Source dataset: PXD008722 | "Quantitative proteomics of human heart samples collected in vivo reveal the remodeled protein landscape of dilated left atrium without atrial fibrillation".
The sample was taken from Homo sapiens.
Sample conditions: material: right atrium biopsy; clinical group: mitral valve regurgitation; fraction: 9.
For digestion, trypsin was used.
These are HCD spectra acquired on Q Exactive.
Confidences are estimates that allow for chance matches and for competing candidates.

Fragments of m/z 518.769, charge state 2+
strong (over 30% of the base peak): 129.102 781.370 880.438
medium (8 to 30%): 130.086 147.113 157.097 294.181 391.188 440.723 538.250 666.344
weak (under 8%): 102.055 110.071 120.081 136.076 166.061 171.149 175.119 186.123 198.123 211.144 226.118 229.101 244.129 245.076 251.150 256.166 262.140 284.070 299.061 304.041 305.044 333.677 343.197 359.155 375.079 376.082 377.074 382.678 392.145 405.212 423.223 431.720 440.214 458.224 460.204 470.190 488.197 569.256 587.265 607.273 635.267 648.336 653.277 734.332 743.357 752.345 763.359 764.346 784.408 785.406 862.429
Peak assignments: 102.055 -> imm. E, 120.081 -> imm. F, 129.102 -> a2, 130.086 -> y1-NH3, 147.113 -> y1, 157.097 -> b2, 244.129 -> internal-N(deam)K, 245.076 -> internal-DE, 256.166 -> b3, 294.181 -> y2, 333.677 -> y5²⁺, 343.197 -> internal-VN(deam)K, 359.155 -> internal-N(deam)KD, 382.678 -> y6-NH3²⁺, 391.188 -> y6²⁺, 392.145 -> internal-DEF, 405.212 -> y3-H2O, 423.223 -> y3, 431.720 -> y7-H2O²⁺, 440.723 -> y7²⁺, 458.224 -> internal-VN(deam)KD, 488.197 -> internal-N(deam)KDE, 538.250 -> y4, 648.336 -> y5-H2O, 666.344 -> y5, 743.357 -> b7, 763.359 -> y6-H2O, 764.346 -> y6-NH3, 781.370 -> y6, 862.429 -> y7-H2O, 880.438 -> y7
Best match: GVVN(deam)KDEFK (firm)
Modifications: deamidation on N4
Monoisotopic mass: 1035.5237 Da
Explained intensity: 82%
Bonds covered: 7 of 8
From protein: Myosin regulatory light chain 2, atrial isoform (MYL7, Q01449)
Residues: 120-128
Organism: Homo sapiens
Measured neutral mass: 1035.523 Da
Residues whose order the peaks leave open: G1-V2